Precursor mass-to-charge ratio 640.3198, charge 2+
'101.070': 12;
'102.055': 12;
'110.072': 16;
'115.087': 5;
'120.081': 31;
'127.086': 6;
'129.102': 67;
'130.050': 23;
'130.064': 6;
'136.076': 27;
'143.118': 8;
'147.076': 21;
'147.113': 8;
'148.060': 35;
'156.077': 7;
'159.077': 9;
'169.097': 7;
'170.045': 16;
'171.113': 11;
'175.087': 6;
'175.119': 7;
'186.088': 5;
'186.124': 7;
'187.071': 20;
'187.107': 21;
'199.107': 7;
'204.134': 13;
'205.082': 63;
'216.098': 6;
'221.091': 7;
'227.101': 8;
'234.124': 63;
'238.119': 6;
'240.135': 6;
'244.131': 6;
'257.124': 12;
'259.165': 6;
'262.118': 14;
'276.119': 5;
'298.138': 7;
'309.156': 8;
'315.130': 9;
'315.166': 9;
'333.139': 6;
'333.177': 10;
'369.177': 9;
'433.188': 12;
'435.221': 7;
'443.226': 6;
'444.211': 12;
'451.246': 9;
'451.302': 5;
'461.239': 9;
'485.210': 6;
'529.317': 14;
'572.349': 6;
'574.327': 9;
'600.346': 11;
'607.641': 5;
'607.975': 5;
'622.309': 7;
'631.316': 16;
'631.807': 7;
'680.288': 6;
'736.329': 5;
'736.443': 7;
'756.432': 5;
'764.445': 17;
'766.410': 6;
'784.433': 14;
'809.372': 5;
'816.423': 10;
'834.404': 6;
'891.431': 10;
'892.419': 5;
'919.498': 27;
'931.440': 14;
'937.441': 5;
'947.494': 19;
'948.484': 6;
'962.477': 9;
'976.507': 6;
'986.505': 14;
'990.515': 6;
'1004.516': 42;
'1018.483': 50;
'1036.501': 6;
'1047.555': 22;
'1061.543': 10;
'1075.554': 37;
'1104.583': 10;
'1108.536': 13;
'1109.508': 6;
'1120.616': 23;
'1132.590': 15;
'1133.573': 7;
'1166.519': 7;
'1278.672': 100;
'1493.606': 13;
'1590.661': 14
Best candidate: LGTTRAPSYGAGE
Probability: 99%
Mods: none | Molecular formula: C54H86N16O20 | Monoisotopic mass: 1278.6204 Da | Explained intensity: 32% | Cleavages seen: 7 of 12 | Protein: Desmin (Des, P31001) | Position in protein: 74-86 | Organism: Mus musculus | Neutral mass: 1278.625 Da | Residues the ladder does not order: L1-G2, T3-A6, P7-S8
Assigned peaks: Imm-E = 102.055, y1-18 = 130.050, Imm-Y = 136.076, a2 = 143.118, y1 = 148.060, b2 = 171.113, int GAG = 186.088, y2-18 = 187.071, y2 = 205.082, y3 = 276.119, y4-18 = 315.130, y4 = 333.139, a6 = 572.349, b6 = 600.346, precursor-18^2+ = 631.316, precursor-17^2+ = 631.807, y7 = 680.288, a8 = 756.432, b8 = 784.433, a9 = 919.498, b9 = 947.494, b10-18 = 986.505, b10 = 1004.516, a11 = 1047.555, b11 = 1075.554

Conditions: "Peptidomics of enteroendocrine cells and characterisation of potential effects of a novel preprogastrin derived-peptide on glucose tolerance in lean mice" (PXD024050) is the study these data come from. Sample organism: Mus musculus. There was no protease digestion in this experiment. The measurements were made on Q Exactive.